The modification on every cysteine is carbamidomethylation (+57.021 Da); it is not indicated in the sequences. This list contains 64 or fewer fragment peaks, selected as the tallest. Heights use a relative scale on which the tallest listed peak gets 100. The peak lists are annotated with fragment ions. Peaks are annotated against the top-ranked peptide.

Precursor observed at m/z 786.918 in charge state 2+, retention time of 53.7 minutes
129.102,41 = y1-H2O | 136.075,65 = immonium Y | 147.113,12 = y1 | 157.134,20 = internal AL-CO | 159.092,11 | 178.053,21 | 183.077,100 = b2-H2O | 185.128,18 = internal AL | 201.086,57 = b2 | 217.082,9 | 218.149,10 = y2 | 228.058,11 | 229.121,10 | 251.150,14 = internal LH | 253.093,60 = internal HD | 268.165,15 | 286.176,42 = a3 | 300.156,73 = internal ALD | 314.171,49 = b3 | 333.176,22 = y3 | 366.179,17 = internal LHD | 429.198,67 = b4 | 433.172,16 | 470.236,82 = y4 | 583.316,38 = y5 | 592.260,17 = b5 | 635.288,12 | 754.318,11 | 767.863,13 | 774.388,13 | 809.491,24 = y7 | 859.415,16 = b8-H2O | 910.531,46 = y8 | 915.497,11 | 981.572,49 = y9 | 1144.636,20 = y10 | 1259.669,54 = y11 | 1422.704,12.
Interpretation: [+42.0106]-SALDYATLILHDAK (99%)
Modified residues: acetylation on the N-terminus
Chemical formula: C71H113N17O23
Share of listed intensity explained: 86%
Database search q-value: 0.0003
Protein match: 60S acidic ribosomal protein P1 beta (rplp1B, Q54JK3)
Residues: 2-15
Protein's organism: Dictyostelium discoideum
Precursor neutral mass: 1571.821 Da
Residues the ladder does not order: S1-A2

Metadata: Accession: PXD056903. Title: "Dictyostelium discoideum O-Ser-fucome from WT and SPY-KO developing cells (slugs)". Organism: Dictyostelium discoideum. Sample details: strain: AX3; genotype: wild type; treatment: immunoprecipitation with anti-O-Ser-fucose antibody; extract: anti-FOS immunoprecipitate. Enzyme: trypsin. Instrument used: Q Exactive Plus. Fragmentation used: HCD.